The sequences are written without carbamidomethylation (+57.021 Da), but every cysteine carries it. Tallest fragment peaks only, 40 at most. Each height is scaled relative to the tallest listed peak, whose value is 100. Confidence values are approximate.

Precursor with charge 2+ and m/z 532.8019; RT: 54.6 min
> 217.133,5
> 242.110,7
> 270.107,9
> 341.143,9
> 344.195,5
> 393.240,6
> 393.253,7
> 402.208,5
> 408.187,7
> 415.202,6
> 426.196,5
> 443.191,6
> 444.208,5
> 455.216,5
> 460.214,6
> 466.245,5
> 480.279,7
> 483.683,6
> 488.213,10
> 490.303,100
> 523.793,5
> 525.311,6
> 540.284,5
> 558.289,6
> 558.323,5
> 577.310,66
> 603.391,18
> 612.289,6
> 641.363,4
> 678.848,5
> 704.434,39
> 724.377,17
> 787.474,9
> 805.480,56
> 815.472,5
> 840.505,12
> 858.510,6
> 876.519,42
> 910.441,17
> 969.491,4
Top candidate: STATTIPFVK (near certain)
PTMs: none | Monoisotopic mass: 1063.5914 Da | Matched intensity: 56% | Cleavages seen: 6 of 9 | From protein: Phospho-N-acetylmuramoyl-pentapeptide-transferase (mraY, A5FIY0) | Residues: 186-195 | Taxon: Flavobacterium johnsoniae | Neutral mass: 1063.589 Da | Residues the ladder does not order: S1-T2, F8-K10
Fragment ions: {"242.110": "b3-H2O", "344.195": "int. PFV", "393.253": "y3", "444.208": "b5-H2O", "480.279": "y9-H2O++", "490.303": "y4", "523.793": "prec-H2O++", "603.391": "y5", "704.434": "y6", "787.474": "y7-H2O", "805.480": "y7", "858.510": "y8-H2O", "876.519": "y8"}
Likely co-fragmented peptide: GPDAFPFTGR, 2+, precursor 532.76. Ions: b3 270.107, b4 341.143, b5 488.213, y5 577.310, y6 724.377, y8 910.441

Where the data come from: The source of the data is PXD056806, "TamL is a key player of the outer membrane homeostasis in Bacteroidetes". The sample under study is from Flavobacterium johnsoniae. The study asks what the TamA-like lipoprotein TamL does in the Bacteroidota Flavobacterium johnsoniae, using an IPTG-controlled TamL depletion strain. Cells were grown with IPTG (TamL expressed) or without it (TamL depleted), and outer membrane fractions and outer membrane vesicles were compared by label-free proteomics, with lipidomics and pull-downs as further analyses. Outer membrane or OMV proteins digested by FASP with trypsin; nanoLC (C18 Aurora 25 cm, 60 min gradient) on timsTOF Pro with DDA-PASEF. Experimental condition: medium: CYE medium. Digestion was done with trypsin. Measurements were performed with timsTOF Pro as the instrument.